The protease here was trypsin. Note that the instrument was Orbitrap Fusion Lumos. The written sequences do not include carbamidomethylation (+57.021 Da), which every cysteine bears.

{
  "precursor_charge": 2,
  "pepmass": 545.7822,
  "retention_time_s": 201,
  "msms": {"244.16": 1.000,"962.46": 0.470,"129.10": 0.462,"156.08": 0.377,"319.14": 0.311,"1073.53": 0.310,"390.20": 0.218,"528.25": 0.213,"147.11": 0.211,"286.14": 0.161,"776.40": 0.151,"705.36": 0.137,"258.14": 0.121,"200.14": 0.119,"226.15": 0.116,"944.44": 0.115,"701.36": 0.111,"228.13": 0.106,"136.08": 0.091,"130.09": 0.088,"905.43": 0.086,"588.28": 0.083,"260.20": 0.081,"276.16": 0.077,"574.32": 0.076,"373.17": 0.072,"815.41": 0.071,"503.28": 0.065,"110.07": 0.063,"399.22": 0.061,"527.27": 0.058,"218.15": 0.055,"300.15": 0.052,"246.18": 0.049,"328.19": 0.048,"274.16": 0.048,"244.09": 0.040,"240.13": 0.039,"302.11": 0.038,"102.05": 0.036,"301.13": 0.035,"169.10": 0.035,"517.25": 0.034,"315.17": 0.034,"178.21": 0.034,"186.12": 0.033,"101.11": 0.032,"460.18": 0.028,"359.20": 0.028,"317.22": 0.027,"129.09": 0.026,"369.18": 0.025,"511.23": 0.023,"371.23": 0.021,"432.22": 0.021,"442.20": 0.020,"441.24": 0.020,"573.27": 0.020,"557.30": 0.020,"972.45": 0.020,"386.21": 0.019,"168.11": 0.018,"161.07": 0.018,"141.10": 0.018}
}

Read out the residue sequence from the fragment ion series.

From precursor m/z 545.7822 and charge 2+, the neutral mass comes to 1089.550 Da.

From a start of water plus a proton (19.018), the y ions read from the C-terminal end:
y1 147.11: +128.09 = K
y2 276.16: +129.05 = E
y3 390.20: +114.04 = N
y4 503.28: +113.08 = L/I
y5 574.32: +71.04 = A
y6 705.36: +131.04 = M
y7 776.40: +71.04 = A
y8 905.43: +129.03 = E
y9 962.46: +57.03 = G
MH+ minus the last y ion: 128.10 = K

b ions, from the N-terminus, starting at a proton (1.007):
b2 186.12: +185.11 = maybe G + K; order not shown
b3 315.17: +129.05 = E
b4 386.21: +71.04 = A
b5 517.25: +131.04 = M
b6 588.28: +71.03 = A
b7 701.36: +113.08 = L/I
b8 815.41: +114.05 = N
b9 944.44: +129.03 = E
Difference between MH+ less water and the last b ion: 128.11 = K

The matching sequence is KGEAMALNEK, which has a calculated mass of 1089.549 Da. These steps cannot tell L from I.

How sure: high
Fragment matches: y9 = 962.46, y1-H2O = 129.10, y3 = 390.20, y1 = 147.11, y7 = 776.40, y6 = 705.36, y2-H2O = 258.14, b9 = 944.44, b7 = 701.36, y1-NH3 = 130.09, y8 = 905.43, b6 = 588.28, y2 = 276.16, y5 = 574.32, y3-NH3 = 373.17, b8 = 815.41, y4 = 503.28, Imm-E = 102.05, b2-NH3 = 169.10, b5 = 517.25, b3 = 315.17, b2 = 186.12, a1 = 101.11, b4-NH3 = 369.18, y5-NH3 = 557.30, b4 = 386.21, b2-H2O = 168.11